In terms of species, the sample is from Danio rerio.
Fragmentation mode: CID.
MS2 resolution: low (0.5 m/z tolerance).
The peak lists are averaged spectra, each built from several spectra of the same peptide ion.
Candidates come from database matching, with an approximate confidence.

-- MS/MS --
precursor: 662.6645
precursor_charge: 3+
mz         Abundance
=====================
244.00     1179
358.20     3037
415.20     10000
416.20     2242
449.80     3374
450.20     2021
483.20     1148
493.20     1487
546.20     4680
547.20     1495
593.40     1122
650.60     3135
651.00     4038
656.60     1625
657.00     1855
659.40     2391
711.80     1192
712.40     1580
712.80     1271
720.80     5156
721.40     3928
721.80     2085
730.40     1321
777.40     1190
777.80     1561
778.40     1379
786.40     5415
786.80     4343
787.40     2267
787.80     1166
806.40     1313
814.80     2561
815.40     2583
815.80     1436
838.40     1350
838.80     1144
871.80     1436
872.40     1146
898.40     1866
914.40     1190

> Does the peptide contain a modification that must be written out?
No modification to report.

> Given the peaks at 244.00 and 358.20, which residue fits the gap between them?
The distance between the peaks is 114.20, which fits the residue mass of asparagine (N), 114.04.

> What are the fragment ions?
244.00 y2
358.20 y3
415.20 y4
546.20 y5
659.40 y6
730.40 y7
898.40 y9
449.80 y9^2+
493.20 y10^2+
650.60 y13^2+
838.40 y17^2+
483.20 b4
914.40 b8
720.80 b14^2+
786.40 b15^2+
814.80 b16^2+
871.80 b17^2+
711.80 b14-H2O^2+
777.40 b15-H2O^2+
593.40 y12^2+ or b11^2+
656.60 precursor-H2O^3+
416.20 y4 iso1
547.20 y5 iso1

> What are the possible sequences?
YFATFGNLSSPAAIMGNPK
Probability correct: 0.99